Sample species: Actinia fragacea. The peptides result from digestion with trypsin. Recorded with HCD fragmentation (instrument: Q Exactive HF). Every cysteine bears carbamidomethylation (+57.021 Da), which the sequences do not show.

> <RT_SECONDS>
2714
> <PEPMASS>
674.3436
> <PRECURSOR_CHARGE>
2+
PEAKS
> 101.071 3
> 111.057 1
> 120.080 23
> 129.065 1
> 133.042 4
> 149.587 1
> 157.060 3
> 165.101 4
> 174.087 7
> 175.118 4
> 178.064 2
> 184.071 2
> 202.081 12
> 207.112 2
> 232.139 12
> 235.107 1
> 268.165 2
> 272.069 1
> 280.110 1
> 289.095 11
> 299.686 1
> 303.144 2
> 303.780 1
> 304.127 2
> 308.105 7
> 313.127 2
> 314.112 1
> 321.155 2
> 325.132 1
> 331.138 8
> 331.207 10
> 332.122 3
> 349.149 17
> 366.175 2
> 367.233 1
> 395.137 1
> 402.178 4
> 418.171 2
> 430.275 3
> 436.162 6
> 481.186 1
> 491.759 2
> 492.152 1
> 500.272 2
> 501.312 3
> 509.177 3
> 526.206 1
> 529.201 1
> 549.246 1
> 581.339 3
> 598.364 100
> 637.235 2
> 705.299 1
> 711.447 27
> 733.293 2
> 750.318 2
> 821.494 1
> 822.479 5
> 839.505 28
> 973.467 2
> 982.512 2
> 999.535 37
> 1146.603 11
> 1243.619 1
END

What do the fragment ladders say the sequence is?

The precursor, m/z 674.3436 with charge state 2+, has neutral mass 1346.673 Da.

y ions read from the C-terminal end; the starting point is water plus a proton (19.018):
y1 175.118: +156.100 = R
y2 232.139: +57.021 = G
y3 331.207: +99.068 = V
y4 430.275: +99.068 = V
y5 501.312: +71.037 = A
y6 598.364: +97.052 = P
y7 711.447: +113.083 = L/I
y8 839.505: +128.058 = Q
y9 999.535: +160.030 = C(+57.02)
y10 1146.603: +147.068 = F
Mass difference, last y ion to MH+: 201.08 = possibly N + S (order not shown)

Take a proton (1.007) as the start and read the b series from the N-terminus:
b2 202.081: +201.074 = possibly N + S (order not shown)
b3 349.149: +147.068 = F
b4 509.177: +160.028 = C(+57.02)
b5 637.235: +128.058 = Q
b6 750.318: +113.083 = L/I

Combined: {201.074}FCQLPAVVGR. These steps give only the mass of each gap. L = Leu or Ile.

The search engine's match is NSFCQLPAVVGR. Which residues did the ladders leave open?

The gap of 201.074 is NS, calculated 201.075.
The peptide's calculated mass is 1346.677 Da.

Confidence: confident, 99%
Assigned peaks: y1+ = 175.12, y2+ = 232.14, y3+ = 331.21, y4+ = 430.28, y5+ = 501.31, y6+ = 598.36, y6++ = 299.69, y7+ = 711.45, y8+ = 839.51, y9+ = 999.54, y9++ = 500.27, y10+ = 1146.60, b2+ = 202.08, b3+ = 349.15, b4+ = 509.18, b5+ = 637.24, b6+ = 750.32, y6-NH3+ = 581.34, y8-NH3+ = 822.48, y9-NH3+ = 982.51, y9-NH3++ = 491.76, b2-H2O+ = 184.07, b3-H2O+ = 331.14, b3-NH3+ = 332.12, b4-NH3+ = 492.15, b6-NH3+ = 733.29, a2+ = 174.09, a3+ = 321.16, a4+ = 481.19, int(SF-CO) = 207.11, int(SF) = 235.11, int(PAV) = 268.17, int(FC-CO) = 280.11, int(CQ) = 289.10, int(FC) = 308.11, int(PAVV) = 367.23, int(SFC) = 395.14, int(CQL) = 402.18, int(FCQ) = 436.16, int(FCQL) = 549.25, imm(Q) = 101.07, imm(F) = 120.08, imm(C(cam)) = 133.04